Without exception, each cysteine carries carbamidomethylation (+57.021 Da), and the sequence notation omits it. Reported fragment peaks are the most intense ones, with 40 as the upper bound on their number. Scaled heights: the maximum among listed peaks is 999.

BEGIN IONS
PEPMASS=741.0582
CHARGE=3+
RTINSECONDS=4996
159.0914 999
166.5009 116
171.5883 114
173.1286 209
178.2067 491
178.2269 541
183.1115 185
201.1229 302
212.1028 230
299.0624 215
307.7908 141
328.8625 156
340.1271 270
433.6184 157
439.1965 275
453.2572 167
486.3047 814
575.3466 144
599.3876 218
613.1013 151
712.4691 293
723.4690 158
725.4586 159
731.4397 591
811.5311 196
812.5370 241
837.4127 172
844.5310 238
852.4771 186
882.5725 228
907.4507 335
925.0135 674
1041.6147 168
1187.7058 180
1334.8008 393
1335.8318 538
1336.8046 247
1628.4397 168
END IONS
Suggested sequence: EGWPSSAYGVTK[+114.0429]IGVTVLSR
Posterior probability: 90%
Mods: a diglycine remnant of ubiquitin on K12 | Elemental formula: C99H157N27O31 | Theoretical neutral mass: 2220.1539 Da | Explained intensity: 26% | Cleavages seen: 5 of 19 | Protein: Carbonyl reductase [NADPH] 1 (CBR1, P16152) | Protein positions: 187-206 | Taxon: Homo sapiens | Observed mass: 2220.153 Da
Interpreted peaks:
575.3466 → y5
731.4397 → y7
844.5310 → y8
1187.7058 → y10
925.0135 → y17++
159.0914 → imm. W

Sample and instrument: The sample under study is from Homo sapiens. Sample details: strain: HEK293T; material: cells; extract: K-ε-GG ubiquitin remnant peptide enrichment. Protease for the digest: trypsin. MS2 spectra: HCD, acquired on Orbitrap Fusion Lumos.